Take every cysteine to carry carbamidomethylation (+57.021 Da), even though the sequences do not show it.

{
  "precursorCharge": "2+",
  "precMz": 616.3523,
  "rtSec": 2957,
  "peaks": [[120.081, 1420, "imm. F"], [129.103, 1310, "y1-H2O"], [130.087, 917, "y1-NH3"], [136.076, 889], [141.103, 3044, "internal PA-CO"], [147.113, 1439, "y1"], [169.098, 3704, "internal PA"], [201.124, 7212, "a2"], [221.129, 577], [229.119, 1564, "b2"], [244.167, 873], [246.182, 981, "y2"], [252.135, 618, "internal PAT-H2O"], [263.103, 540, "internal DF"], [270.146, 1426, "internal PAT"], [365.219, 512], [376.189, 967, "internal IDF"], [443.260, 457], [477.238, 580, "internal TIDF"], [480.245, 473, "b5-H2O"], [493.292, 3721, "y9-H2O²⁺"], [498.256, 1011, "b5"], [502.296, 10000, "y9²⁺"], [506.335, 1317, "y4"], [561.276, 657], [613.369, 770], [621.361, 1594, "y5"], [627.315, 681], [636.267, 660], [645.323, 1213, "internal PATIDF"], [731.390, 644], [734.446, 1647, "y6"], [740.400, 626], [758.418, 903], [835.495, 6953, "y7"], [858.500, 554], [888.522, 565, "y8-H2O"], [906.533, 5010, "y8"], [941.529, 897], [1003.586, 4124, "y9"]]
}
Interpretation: DLPATIDFIVK
Estimated confidence: very high, 99%
Calculated monoisotopic mass: 1230.6860 Da | Intensity explained: 87% | Bond coverage: 8 of 10 | Order not shown by the fragments: D1-L2, F8-I9

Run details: This sample is of Homo sapiens origin. Tandem mass spectra were obtained by HCD.